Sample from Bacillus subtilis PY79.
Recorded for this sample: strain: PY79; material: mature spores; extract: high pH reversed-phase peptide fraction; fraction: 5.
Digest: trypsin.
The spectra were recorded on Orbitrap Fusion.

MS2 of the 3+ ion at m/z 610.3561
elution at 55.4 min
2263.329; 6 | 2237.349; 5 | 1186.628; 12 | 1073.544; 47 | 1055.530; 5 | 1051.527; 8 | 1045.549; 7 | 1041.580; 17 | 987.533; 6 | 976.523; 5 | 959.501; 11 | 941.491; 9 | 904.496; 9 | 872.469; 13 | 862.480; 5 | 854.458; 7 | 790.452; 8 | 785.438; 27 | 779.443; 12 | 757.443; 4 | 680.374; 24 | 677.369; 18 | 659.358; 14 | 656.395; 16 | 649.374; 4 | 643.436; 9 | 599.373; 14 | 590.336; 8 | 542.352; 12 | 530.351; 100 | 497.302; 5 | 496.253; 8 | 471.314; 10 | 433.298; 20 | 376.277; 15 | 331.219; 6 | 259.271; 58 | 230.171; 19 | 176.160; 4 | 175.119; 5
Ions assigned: {"tag ion": 230.171, "y1": 376.277, "y2": 433.298, "b2": 471.314, "y3": 530.351, "b3": 542.352, "b4": 599.373, "y4": 643.436, "b5": 656.395, "a6": 757.443, "b6": 785.438, "b7-H2O": 854.458, "b7": 872.469, "b8-H2O": 941.491, "b8": 959.501, "a9": 1045.549, "b9-H2O": 1055.530, "b9": 1073.544, "b10": 1186.628}
Candidates, best first:
#1 [TMT6plex]-LQAGGESSNIIPGK[TMT6plex] (99%)
Calculated monoisotopic mass: 1828.0460 Da | Bonds covered: 12 of 13 | Neutral mass: 1828.046 Da | Stretches of unproven order: L1-Q2